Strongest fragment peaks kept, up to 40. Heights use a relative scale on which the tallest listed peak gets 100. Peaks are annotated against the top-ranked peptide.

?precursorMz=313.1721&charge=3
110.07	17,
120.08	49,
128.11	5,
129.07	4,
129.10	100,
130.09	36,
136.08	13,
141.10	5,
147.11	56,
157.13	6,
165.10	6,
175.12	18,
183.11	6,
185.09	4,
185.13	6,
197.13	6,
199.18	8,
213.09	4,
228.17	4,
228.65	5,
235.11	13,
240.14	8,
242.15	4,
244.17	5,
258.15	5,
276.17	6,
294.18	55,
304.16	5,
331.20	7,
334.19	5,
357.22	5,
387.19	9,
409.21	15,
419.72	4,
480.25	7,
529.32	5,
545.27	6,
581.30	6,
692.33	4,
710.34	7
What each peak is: y1 at 147.11 | y2 at 294.18 | y3 at 409.21 | y4 at 480.25 | y5 at 581.30 | y6 at 710.34 | y7++ at 419.72 | b2 at 228.17 | b3 at 357.22 | y1-H2O at 129.10 | y1-NH3 at 130.09 | y2-H2O at 276.17 | y6-H2O at 692.33 | int(KE-H2O) at 240.14 | int(KE) at 258.15 | immonium F at 120.08
Putative IDs:
  VKETADFK [99%]
Molecular formula: C42H68N10O14
Precursor mass error: +3.0 ppm
Matched intensity: 68%
Backbone bonds with an ion: 7 of 7
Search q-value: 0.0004
Protein match: Filamin-A (FLNA, P21333)
Organism: Homo sapiens
Observed mass: 936.494 Da

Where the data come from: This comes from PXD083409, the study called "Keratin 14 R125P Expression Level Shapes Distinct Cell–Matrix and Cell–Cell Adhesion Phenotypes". Sample from Homo sapiens. Experimental condition: material: integrin adhesion complexes from keratinocytes; time: 72 h culture; extract: DTBP-crosslinked integrin adhesion complex isolation, in-gel trypsin digestion. The sample was digested using trypsin. MS/MS acquired on Q Exactive HF.